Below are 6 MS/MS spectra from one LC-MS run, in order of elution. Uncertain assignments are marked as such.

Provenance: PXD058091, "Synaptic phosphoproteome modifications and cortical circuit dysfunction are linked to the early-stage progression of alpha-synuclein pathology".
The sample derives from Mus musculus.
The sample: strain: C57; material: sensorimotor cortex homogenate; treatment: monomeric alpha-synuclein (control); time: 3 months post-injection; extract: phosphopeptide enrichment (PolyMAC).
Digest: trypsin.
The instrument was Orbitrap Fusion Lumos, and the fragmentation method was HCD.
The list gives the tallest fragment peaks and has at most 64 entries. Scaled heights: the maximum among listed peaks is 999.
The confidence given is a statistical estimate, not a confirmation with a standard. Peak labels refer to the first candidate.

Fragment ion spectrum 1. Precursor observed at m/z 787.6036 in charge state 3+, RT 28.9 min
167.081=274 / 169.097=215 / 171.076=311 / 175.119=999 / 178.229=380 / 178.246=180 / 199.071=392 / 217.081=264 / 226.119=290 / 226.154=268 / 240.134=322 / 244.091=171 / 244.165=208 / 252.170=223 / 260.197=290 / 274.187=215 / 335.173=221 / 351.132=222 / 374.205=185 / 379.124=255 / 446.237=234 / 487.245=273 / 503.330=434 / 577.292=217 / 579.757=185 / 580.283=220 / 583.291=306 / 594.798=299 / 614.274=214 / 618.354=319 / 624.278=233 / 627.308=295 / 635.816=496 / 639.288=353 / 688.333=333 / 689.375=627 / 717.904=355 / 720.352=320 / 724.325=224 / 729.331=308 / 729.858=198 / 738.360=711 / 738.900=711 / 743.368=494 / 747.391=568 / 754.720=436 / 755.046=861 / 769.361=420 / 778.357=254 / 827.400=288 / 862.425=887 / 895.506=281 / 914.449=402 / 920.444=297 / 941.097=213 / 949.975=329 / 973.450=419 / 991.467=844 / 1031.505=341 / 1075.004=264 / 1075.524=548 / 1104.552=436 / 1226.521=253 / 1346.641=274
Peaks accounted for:
  175.119 y1
  274.187 y2
  503.330 y4
  252.170 y4^2+
  618.354 y5
  747.391 y6
  374.205 y6^2+
  862.425 y7
  991.467 y8
  1104.552 y9
  217.081 b2
  973.450 y8-18
  594.798 y10-17^2+
  199.071 b2-18
Best hit: ESS[Phospho]ES[Phospho]T[Phospho]NT[Phospho]TIEDEDTKVR
How sure: 25%
Other candidates: ES[Phospho]S[Phospho]ES[Phospho]T[Phospho]NTTIEDEDTKVR (confidence 20%); ESS[Phospho]ES[Phospho]T[Phospho]NTT[Phospho]IEDEDTKVR (confidence 10%); ES[Phospho]SES[Phospho]T[Phospho]NT[Phospho]TIEDEDTKVR (confidence 10%)
Localization is not certain.

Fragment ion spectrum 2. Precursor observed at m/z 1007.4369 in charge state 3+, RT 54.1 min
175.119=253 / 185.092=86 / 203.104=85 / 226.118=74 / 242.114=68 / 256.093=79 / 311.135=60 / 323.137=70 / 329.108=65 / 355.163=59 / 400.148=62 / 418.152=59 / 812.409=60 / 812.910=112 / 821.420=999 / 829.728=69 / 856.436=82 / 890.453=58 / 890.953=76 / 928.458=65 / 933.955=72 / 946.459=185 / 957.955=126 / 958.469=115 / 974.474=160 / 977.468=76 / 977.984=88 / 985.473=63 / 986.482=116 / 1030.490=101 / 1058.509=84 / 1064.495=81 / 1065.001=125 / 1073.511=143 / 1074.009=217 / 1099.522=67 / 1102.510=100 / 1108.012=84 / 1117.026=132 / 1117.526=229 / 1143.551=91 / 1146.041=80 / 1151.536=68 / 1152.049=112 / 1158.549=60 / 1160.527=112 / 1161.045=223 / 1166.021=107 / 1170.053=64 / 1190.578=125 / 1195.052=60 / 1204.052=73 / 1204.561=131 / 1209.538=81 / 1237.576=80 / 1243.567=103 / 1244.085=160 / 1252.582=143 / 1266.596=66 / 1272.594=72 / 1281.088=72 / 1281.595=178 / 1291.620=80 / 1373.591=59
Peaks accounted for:
  175.119 y1
  946.459 y7
  1190.578 y9
  1291.620 y10
  821.420 y13^2+
  1166.021 y20^2+
  1209.538 y21^2+
  1373.591 y25^2+
  418.152 b5
  928.458 y7-18
  812.409 y13-18^2+
  812.910 y13-17^2+
  986.482 y17-98^2+
  1073.511 y19-98^2+
  1117.026 y20-98^2+
  1160.527 y21-98^2+
  1204.052 y22-98^2+
  1252.582 y23-98^2+
  1281.088 y24-98^2+
  256.093 b3-18
  400.148 b5-18
  185.092 internal PS
  242.114 internal SGP
  1074.009 y19-98^2+ 13C
  1117.526 y20-98^2+ 13C
  1204.561 y22-98^2+ 13C
  1281.595 y24-98^2+ 13C
Best hit: ASDSGPSSSSSSSSS[Phospho]PPRTPFPYITC[Carbamidomethyl]HR with an M+1 precursor
How sure: 60%
Other candidates: ASDSGPSSSSSS[Phospho]SSSPPRTPFPYITC[Carbamidomethyl]HR with an M+1 precursor (confidence 10%); ASDSGPSSSSSSS[Phospho]SSPPRTPFPYITC[Carbamidomethyl]HR with an M+1 precursor (confidence 10%); ASDSGPSSSSSSSS[Phospho]SPPRTPFPYITC[Carbamidomethyl]HR with an M+1 precursor (confidence 5%)
Localization is not certain.

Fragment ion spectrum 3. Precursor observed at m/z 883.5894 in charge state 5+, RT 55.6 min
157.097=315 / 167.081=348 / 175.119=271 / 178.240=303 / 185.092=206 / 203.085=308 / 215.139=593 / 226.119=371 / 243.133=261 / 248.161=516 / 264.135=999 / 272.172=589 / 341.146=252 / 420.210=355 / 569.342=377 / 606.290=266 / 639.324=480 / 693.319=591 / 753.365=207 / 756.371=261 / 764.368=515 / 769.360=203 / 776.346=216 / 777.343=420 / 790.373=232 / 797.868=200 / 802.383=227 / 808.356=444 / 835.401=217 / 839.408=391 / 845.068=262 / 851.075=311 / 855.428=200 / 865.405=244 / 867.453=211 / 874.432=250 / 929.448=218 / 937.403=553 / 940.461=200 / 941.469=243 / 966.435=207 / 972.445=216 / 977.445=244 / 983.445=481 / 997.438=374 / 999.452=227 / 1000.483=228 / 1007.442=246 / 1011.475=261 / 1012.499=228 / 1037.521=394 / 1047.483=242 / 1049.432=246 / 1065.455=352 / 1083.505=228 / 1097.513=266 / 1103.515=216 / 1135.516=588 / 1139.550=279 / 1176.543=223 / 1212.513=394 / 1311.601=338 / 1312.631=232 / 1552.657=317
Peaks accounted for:
  248.161 y2
  420.210 y4
  606.290 y5
  693.319 y6
  808.356 y7
  937.403 y8
  1065.455 y9
  1212.513 y10
  1552.657 y13
  203.085 b2
Best hit: MASPPPSGPPSAAHTPFHQS[Phospho]PVEEKSEPQDFQEDSWGDTK with an M+1 precursor
How sure: 40%
Other candidates: MASPPPSGPPSAAHT[Phospho]PFHQSPVEEKSEPQDFQEDSWGDTK with an M+1 precursor (confidence 20%); MAS[Phospho]PPPSGPPSAAHTPFHQSPVEEKSEPQDFQEDSWGDTK with an M+1 precursor (confidence 10%); MASPPPS[Phospho]GPPSAAHTPFHQSPVEEKSEPQDFQEDSWGDTK with an M+1 precursor (confidence 5%)
Localization is not certain.

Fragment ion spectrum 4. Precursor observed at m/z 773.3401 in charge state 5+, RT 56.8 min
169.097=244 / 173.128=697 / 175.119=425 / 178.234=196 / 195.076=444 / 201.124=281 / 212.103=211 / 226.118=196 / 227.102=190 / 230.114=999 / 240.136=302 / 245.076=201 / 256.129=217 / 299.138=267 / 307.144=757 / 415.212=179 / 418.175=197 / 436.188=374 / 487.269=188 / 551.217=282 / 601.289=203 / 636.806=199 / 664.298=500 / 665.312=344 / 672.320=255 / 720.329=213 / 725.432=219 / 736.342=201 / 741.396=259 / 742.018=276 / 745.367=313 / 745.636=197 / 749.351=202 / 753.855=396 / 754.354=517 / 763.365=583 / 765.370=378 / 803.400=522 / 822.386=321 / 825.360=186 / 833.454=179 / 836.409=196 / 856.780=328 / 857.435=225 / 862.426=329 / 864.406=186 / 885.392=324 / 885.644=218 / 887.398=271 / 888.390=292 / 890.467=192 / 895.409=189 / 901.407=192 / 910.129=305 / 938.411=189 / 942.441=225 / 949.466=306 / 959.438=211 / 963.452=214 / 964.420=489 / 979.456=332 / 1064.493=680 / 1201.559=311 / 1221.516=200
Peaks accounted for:
  307.144 y2
  436.188 y3
  551.217 y4
  664.298 y5
  763.365 y6
  862.426 y7
  949.466 y8
  1064.493 y9
  1201.559 y10
  601.289 y10^2+
  636.806 y11^2+
  672.320 y12^2+
  230.114 b2
  888.390 b15^2+
  418.175 y3-18
  745.367 y6-18
  212.103 b2-18
  299.138 b3-18
Best hit: TQSIYDDKNHRESNSNQC[Carbamidomethyl]VY[Phospho]AAHN[Deamidated]SVVIDEC[Carbamidomethyl]K
How sure: 85%
Other candidates: none close
Modified residues: carbamidomethylation on C18, phosphorylation on Y20, deamidation on N24 and carbamidomethylation on C31

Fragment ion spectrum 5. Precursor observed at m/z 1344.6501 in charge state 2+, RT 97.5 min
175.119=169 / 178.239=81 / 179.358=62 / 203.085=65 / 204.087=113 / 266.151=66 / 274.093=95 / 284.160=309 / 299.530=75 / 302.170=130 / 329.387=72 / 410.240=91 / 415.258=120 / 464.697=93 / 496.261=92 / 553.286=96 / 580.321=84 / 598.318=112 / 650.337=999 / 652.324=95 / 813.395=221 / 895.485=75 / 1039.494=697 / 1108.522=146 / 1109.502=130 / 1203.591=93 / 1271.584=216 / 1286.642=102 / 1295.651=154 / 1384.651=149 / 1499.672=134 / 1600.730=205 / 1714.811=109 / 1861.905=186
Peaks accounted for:
  175.119 y1
  496.261 y4
  553.286 y5
  650.337 y6
  813.395 y7
  1039.494 y9
  302.170 b3
  415.258 b4
  1108.522 y10-98
  1271.584 y11-98
  1384.651 y12-98
  1499.672 y13-98
  1600.730 y14-98
  284.160 b3-18
  598.318 b6-18
Best hit: STLINSLFLTDLYS[Phospho]PEYPGPSHR with an M+1 precursor
How sure: 99%
Other candidates: none close
Modified residues: phosphorylation on S14

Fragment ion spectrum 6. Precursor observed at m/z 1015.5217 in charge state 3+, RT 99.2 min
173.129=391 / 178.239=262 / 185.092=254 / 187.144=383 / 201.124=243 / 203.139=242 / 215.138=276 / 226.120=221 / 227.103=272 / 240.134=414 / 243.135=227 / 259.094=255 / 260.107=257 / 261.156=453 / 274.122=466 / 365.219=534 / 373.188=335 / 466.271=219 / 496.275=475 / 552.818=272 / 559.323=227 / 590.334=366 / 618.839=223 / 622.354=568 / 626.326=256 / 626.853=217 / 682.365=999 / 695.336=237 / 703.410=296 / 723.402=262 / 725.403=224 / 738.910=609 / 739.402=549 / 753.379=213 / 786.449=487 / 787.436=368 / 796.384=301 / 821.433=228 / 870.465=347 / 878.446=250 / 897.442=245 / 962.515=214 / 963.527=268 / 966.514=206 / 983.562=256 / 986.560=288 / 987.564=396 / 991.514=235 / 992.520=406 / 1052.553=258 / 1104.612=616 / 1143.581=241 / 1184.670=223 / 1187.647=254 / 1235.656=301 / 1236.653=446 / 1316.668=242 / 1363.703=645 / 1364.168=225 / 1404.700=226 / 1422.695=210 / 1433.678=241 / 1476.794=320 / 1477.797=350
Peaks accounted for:
  261.156 y2
  559.323 y5
  787.436 y7
  987.564 y9
  1187.647 y11
  1316.668 y12
  1422.695 y28^2+
  201.124 b2
  466.271 b5
  723.402 b8
  173.129 a2
Best hit: TVPPAVTGVTFLSGGQSEEEASIN[Deamidated]LNAINK
How sure: 75%
Other candidates: none close